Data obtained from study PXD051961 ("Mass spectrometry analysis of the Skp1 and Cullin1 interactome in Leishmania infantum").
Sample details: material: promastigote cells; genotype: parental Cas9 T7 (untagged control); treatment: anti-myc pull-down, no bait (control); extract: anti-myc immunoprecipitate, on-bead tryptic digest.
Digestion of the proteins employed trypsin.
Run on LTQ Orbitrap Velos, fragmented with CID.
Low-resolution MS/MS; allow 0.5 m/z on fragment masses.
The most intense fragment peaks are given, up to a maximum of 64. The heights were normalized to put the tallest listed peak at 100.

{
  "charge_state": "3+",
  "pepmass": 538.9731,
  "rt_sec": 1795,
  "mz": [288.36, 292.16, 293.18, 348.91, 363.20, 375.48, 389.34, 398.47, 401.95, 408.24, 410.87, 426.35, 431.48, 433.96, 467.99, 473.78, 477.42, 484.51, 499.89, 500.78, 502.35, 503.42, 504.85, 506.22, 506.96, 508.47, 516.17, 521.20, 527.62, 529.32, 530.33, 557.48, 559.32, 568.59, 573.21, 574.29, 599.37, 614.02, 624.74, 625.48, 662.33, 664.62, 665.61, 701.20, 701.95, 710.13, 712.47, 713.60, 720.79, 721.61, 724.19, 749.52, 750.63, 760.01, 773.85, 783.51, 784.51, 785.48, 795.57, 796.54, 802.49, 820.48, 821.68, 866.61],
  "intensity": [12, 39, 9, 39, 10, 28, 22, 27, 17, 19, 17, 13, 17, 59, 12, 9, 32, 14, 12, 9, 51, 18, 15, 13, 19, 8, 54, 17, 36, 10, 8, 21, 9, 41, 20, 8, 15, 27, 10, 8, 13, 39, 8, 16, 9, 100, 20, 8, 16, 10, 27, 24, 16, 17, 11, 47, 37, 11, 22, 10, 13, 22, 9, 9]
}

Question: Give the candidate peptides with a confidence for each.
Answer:
#1 TRLDLPVASC[Carbamidomethyl]ITLR [confident]

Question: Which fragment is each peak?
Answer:
| m/z | ion |
|---|---|
| 288.36 | y2 |
| 348.91 | b6++ |
| 389.34 | y3 |
| 398.47 | b7++ |
| 410.87 | y7++ |
| 433.96 | b8++ |
| 477.42 | b9++ |
| 502.35 | y4 |
| 503.42 | y4 M+1 |
| 557.48 | b10++ |
| 599.37 | b5 |
| 614.02 | b11++ or y11-H2O++ |
| 664.62 | b12++ |
| 749.52 | y6 |
| 795.57 | b7 |
| 796.54 | b7 M+1 |
| 820.48 | y7 |
| 821.68 | y7 M+1 |
| 866.61 | b8 |